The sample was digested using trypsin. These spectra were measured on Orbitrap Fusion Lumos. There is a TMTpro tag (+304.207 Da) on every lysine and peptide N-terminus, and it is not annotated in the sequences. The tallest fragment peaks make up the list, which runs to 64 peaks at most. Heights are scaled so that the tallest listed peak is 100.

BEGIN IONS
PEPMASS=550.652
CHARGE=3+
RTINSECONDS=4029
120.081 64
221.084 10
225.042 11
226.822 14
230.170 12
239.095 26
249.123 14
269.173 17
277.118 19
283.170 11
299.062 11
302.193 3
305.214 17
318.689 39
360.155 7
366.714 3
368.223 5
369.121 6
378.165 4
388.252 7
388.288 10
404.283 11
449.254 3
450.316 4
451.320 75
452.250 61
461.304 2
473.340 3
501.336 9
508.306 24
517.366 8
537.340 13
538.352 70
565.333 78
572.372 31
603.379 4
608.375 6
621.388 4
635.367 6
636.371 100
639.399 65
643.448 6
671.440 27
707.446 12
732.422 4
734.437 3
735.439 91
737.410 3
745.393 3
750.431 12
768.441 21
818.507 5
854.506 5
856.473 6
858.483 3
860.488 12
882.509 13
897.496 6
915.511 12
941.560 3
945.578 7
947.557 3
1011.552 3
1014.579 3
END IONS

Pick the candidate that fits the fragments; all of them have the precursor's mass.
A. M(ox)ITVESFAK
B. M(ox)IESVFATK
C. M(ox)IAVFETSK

C

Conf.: 0.99
Identified fragments: {"120.081": "Imm-F", "249.123": "int. FE-28", "277.118": "int. FE", "305.214": "tag ion", "360.155": "int. FET-18", "378.165": "int. FET", "449.254": "y5-18^2", "451.320": "y1", "452.250": "b1", "501.336": "b2-64", "537.340": "a2", "538.352": "y2", "565.333": "b2", "572.372": "b3-64", "608.375": "a3", "621.388": "y3-18", "636.371": "b3", "639.399": "y3", "671.440": "b4-64", "707.446": "a4", "735.439": "b4", "750.431": "y4-18", "768.441": "y4", "818.507": "b5-64", "882.509": "b5", "897.496": "y5-18", "915.511": "y5", "947.557": "b6-64", "1011.552": "b6", "1014.579": "y6"}